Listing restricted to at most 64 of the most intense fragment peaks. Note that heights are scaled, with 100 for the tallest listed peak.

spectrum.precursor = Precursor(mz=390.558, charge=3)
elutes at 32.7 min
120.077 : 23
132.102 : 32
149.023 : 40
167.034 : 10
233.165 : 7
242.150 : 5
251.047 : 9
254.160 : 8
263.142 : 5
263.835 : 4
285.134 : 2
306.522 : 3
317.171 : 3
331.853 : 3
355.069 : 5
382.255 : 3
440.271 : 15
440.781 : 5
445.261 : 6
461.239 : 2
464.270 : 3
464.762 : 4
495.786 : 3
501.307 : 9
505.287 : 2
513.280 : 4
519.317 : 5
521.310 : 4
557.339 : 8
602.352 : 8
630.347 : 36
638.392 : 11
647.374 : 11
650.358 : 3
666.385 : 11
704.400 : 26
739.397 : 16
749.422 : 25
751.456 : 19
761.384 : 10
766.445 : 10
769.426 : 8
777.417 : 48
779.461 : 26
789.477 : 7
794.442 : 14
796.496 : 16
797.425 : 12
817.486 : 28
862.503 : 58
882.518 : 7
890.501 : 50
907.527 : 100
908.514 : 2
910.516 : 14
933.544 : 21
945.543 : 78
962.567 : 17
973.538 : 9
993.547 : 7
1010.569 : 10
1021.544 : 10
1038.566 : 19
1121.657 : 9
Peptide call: RPKHFLQML (high, 99%)
Elemental formula: C54H88N16O11S; Calculated monoisotopic mass: 1168.6539 Da; Intensity explained: 31%; Backbone bonds with an ion: 7 of 8; Protein match: NACHT, LRR and PYD domains-containing protein 7 (NLRP7, Q8WX94); Taxon: Homo sapiens; Stretches of unproven order: R1-P2
Ions assigned: 132.102 [y1], 263.142 [y2], 254.160 [b2], 382.255 [b3], 519.317 [b4], 666.385 [b5], 779.461 [b6], 907.527 [b7], 1038.566 [b8], 501.307 [b4-H2O], 890.501 [b7-NH3], 445.261 [b7-H2O^2+], 1021.544 [b8-NH3], 638.392 [a5], 1010.569 [a8]

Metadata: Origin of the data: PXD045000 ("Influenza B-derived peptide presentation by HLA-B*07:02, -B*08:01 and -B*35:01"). Sampled organism(s): Homo sapiens. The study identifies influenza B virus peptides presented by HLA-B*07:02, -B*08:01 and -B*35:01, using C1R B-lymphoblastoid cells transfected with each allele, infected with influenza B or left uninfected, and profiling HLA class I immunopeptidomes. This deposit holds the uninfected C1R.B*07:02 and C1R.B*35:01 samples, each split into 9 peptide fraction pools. Note that the peptides were measured with no protease digestion. The spectra were recorded on Q Exactive.